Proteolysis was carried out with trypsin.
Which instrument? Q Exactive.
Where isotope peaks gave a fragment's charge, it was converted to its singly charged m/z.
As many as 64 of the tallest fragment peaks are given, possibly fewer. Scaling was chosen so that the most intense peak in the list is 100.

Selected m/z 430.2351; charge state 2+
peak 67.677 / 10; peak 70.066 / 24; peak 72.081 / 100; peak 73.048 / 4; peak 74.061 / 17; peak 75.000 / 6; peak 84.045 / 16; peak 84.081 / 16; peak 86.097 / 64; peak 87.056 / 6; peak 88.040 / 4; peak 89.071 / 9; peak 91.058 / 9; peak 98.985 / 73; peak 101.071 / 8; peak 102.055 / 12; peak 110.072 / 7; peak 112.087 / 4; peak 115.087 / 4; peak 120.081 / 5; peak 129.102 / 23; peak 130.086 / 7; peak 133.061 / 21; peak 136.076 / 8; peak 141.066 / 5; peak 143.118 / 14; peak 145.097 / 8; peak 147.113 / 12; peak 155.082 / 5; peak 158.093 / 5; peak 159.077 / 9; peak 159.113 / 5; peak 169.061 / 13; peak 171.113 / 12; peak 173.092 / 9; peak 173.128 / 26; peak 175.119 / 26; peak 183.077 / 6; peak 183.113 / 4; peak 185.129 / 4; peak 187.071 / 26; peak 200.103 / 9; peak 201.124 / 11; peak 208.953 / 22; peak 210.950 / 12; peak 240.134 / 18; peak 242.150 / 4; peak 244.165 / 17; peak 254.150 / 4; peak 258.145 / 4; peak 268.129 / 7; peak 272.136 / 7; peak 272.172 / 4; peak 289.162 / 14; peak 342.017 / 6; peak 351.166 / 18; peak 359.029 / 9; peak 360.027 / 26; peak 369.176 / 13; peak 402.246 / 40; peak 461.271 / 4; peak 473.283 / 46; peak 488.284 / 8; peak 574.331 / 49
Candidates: {"EGVTALNR": "99%"}
Elemental formula: C35H62N12O13; Theoretical neutral mass: 858.4559 Da; Error: -0.3 ppm; Bonds covered: 6 of 7; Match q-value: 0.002; Residues the ladder does not order: E1-G2
Interpreted peaks: 175.119 y1+ | 289.162 y2+ | 402.246 y3+ | 473.283 y4+ | 574.331 y5+ | 187.071 b2+ | 158.093 y1-NH3+ | 272.136 y2-NH3+ | 169.061 b2-H2O+ | 268.129 b3-H2O+ | 369.176 b4-H2O+ | 102.055 a1+ | 159.077 a2+ | 258.145 a3+ | 145.097 int TA-CO | 155.082 int TA-H2O | 173.092 int TA | 173.128 int VT-CO | 183.113 int VT-H2O | 185.129 int AL | 201.124 int VT | 72.081 immonium V | 74.061 immonium T | 84.045 immonium E-H2O | 86.097 immonium L/I | 87.056 immonium N | 112.087 immonium R-NH3